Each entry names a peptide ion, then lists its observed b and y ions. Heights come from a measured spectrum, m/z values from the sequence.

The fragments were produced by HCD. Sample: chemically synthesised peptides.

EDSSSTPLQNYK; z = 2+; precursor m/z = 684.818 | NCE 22
147.113 | 3 y1
245.077 | 8 b2
310.176 | 5 y2
332.109 | 5 b3
381.711 | 2 y6²⁺
419.141 | 4 b4
424.219 | 10 y3
432.235 | 1 y7²⁺
506.173 | 2 b5
552.278 | 6 y4
562.783 | 4 y10²⁺
607.221 | 8 b6
665.362 | 3 y5
762.414 | 100 y6
817.357 | 1 b8
863.462 | 23 y7
945.416 | 1 b9
950.494 | 17 y8
1037.526 | 9 y9
1059.459 | 1 b10
1124.558 | 10 y10
1222.522 | 1 b11

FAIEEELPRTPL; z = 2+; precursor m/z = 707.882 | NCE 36
219.113 | 60 b2
229.155 | 15 y2
330.202 | 4 y3
332.197 | 9 b3
461.239 | 4 b4
486.303 | 6 y4
583.356 | 100 y5
590.282 | 2 b5
696.440 | 37 y6
719.325 | 2 b6
825.483 | 40 y7
954.525 | 56 y8
1083.568 | 71 y9
1085.563 | 2 b9
1196.652 | 21 y10
1267.689 | 7 y11

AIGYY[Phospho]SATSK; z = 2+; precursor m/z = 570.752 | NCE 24
185.128 | 30 b2
234.145 | 2 y2
242.150 | 6 b3
335.193 | 2 y3
405.213 | 2 b4
450.181 | 4 y7²⁺
478.692 | 65 y8²⁺
493.262 | 4 y5
535.234 | 17 y9²⁺
736.291 | 14 y6
899.355 | 8 y7
956.376 | 100 y8

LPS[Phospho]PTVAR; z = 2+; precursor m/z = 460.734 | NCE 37
175.119 | 34 y1
211.144 | 11 b2
246.156 | 15 y2
272.166 | 14 y5²⁺
345.224 | 15 y3
378.142 | 6 b3
404.192 | 23 y7²⁺
446.272 | 23 y4
543.325 | 100 y5

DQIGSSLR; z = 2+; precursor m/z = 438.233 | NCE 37
175.119 | 31 y1
244.093 | 56 b2
288.203 | 6 y2
357.177 | 2 b3
375.235 | 9 y3
462.267 | 11 y4
519.289 | 100 y5
632.373 | 62 y6

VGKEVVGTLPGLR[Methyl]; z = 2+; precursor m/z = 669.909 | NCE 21
414.235 | 1 b4
456.293 | 2 y4
513.303 | 3 b5
591.864 | 1 y11²⁺
612.372 | 5 b6
670.425 | 100 y6
727.446 | 5 y7
826.515 | 3 y8
883.525 | 2 b9
925.583 | 1 y9
1054.625 | 1 y10

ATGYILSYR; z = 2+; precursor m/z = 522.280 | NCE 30
173.092 | 27 b2
175.119 | 9 y1
230.114 | 4 b3
326.195 | 3 y5²⁺
338.182 | 6 y2
393.177 | 10 b4
407.727 | 2 y6²⁺
425.214 | 39 y3
506.261 | 4 b5
538.298 | 100 y4
651.382 | 81 y5
814.446 | 20 y6
871.467 | 99 y7
972.515 | 5 y8

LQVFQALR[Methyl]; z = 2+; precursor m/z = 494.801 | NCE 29
189.135 | 5 y1
242.150 | 51 b2
302.219 | 3 y2
324.695 | 2 y5²⁺
341.218 | 7 b3
373.256 | 7 y3
501.314 | 15 y4
648.383 | 53 y5
747.451 | 100 y6
875.510 | 6 y7

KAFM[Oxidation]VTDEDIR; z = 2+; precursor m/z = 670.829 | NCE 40
175.119 | 25 y1
200.139 | 4 b2
288.203 | 100 y2
347.208 | 3 b3
403.230 | 4 y3
532.273 | 12 y4
647.299 | 5 y5
748.347 | 13 y6
847.416 | 14 y7
994.451 | 1 y8

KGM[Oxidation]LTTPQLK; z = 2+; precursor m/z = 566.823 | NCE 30
147.113 | 100 y1
186.124 | 12 b2
260.197 | 71 y2
333.159 | 10 b3
373.199 | 7 b7²⁺
388.255 | 5 y3
437.229 | 12 b8²⁺
446.243 | 17 b4
474.265 | 7 y8²⁺
485.308 | 79 y4
493.771 | 12 b9²⁺
502.776 | 12 y9²⁺
547.291 | 17 b5
586.356 | 33 y5
648.339 | 81 b6
687.404 | 40 y6
800.488 | 31 y7
873.450 | 71 b8
947.523 | 12 y8
986.534 | 40 b9
1004.544 | 79 y9

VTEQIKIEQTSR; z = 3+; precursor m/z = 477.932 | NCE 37
175.119 | 14 y1
201.123 | 20 b2
262.151 | 11 y2
363.199 | 17 y3
431.243 | 25 y7²⁺
458.225 | 2 b4
487.785 | 9 y8²⁺
491.257 | 39 y4
551.814 | 5 y9²⁺
616.336 | 8 y10²⁺
620.300 | 80 y5
666.859 | 15 y11²⁺
733.384 | 100 y6
861.479 | 82 y7
974.563 | 29 y8
1102.621 | 8 y9